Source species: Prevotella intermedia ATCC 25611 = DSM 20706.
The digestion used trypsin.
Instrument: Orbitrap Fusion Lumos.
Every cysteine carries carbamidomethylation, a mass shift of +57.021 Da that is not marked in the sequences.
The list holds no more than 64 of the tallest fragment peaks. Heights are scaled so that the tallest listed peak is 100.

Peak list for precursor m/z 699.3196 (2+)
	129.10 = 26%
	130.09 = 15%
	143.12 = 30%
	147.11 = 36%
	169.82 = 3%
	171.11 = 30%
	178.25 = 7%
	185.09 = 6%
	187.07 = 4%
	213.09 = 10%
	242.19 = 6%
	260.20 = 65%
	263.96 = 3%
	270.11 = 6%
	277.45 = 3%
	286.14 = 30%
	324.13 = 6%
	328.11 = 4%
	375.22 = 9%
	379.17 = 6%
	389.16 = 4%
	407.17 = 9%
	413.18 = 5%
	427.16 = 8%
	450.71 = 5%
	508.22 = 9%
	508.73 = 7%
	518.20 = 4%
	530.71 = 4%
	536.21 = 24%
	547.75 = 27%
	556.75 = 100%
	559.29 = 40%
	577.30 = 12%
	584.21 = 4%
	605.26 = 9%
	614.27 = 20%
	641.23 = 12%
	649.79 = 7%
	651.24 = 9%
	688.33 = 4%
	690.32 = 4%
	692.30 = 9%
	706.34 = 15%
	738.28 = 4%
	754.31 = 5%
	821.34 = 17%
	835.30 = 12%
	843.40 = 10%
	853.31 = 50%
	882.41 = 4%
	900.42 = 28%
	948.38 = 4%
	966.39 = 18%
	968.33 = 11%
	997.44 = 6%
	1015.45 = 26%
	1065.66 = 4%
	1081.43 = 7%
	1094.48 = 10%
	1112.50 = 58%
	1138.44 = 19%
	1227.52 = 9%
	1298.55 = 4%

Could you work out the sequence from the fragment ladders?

The 2+ precursor ion, m/z 699.3196, has neutral mass 1396.625 Da.

y series, C-terminal residue first, counted from water plus a proton (19.018):
y1 147.11: +128.09 = K
y2 260.20: +113.09 = L/I
y3 375.22: +115.02 = D
y? 577.30: +202.08 = a mass that would fit A + M, or T + T
y? 706.34: +129.04 = E
y? 843.40: +137.06 = H
y? 900.42: +57.02 = G
y? 1015.45: +115.03 = D
y? 1112.50: +97.05 = P
y? 1227.52: +115.02 = D
y? 1298.55: +71.03 = A
Beyond the last y ion, up to the whole peptide (MH+): 99.08 = V

Beginning at a proton (1.007), read the b ions from the N-terminus:
b2 171.11: +170.10 = a mass that would fit A + V, or G + L/I
b3 286.14: +115.03 = D
b? 692.30: +406.16 = a stretch of undetermined residues
b? 821.34: +129.04 = E
b? 1138.44: +317.10 = a mass that would fit M + W
Last b ion to MH+ minus water: 241.18 = a mass that would fit K + L/I

Reading, N- to C-terminus: VADPDGHE[202.08 Da]DLK (unresolved stretches are given as masses). Each L may be isoleucine.

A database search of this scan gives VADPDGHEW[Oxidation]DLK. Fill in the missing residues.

W[Oxidation] weighs 202.074, for the gap of 202.08.
The whole peptide comes to 1396.626 Da, against 1396.625 measured.

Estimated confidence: high
Labelled peaks: 129.10 y1-H2O; 130.09 y1-NH3; 143.12 a2; 147.11 y1; 171.11 b2; 185.09 int. DP-CO; 187.07 int. AD; 213.09 int. DP; 242.19 y2-H2O; 260.20 y2; 270.11 int. PDG; 286.14 b3; 324.13 int. GHE; 328.11 int. DPD; 375.22 y3; 407.17 int. PDGH; 450.71 y7^2+; 508.22 y8^2+; 536.21 int. PDGHE; 547.75 y9-H2O^2+; 556.75 y9^2+; 559.29 y4-H2O; 577.30 y4; 584.21 int. HEW[Oxidation]D; 605.26 y10-H2O^2+; 614.27 y10^2+; 649.79 y11^2+; 688.33 y5-H2O; 692.30 b7; 706.34 y5; 738.28 int. PDGHEW[Oxidation]; 821.34 b8; 843.40 y6; 882.41 y7-H2O; 900.42 y7; 997.44 y8-H2O; 1015.45 y8; 1094.48 y9-H2O; 1112.50 y9; 1138.44 b10; 1227.52 y10; 1298.55 y11